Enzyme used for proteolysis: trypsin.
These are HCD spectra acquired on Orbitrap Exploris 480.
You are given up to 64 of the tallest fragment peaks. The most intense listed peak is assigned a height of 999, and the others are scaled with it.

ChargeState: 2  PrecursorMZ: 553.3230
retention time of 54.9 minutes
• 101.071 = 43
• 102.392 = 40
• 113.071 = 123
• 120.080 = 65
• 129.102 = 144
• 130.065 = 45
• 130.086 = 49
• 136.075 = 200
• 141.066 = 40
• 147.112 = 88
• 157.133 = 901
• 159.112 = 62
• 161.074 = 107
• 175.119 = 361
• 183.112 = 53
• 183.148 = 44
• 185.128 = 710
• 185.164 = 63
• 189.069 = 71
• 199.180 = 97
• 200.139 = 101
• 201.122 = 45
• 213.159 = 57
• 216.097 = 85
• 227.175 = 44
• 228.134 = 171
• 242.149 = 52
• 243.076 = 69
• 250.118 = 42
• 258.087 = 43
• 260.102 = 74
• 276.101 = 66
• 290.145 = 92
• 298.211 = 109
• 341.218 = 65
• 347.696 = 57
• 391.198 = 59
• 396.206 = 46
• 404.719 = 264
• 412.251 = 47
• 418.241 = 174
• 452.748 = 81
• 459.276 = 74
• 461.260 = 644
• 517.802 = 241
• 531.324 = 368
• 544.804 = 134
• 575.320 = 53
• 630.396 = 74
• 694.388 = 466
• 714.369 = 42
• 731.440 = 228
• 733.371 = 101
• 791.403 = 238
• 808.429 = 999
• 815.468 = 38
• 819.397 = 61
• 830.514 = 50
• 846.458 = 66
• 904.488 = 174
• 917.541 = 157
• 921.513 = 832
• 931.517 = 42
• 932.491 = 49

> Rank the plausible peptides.
ALLNYLKDR - 99%

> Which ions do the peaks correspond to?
{"808.43": "y6", "157.13": "a2", "921.51": "y7", "185.13": "b2", "461.26": "y7(2+)", "694.39": "y5", "531.32": "y4", "175.12": "y1", "404.72": "y6(2+)", "517.80": "y8(2+)", "791.40": "y6-NH3", "136.08": "imm(Y)", "418.24": "y3", "904.49": "y7-NH3", "228.13": "LN internal", "544.80": "p-NH3(2+)", "298.21": "b3", "200.14": "LN-CO internal", "199.18": "LL-CO internal", "290.15": "y2", "452.75": "y7-NH3(2+)", "341.22": "LLN internal", "391.20": "LNY internal", "347.70": "y5(2+)", "575.32": "b5", "412.25": "b4", "396.21": "y6-NH3(2+)", "227.18": "LL internal", "931.52": "b8"}
Another precursor seems to contribute: GMSVTDVLKR [z=2] - b2 189.07, b3 276.10, y5 630.40, y6 731.44, y8 917.54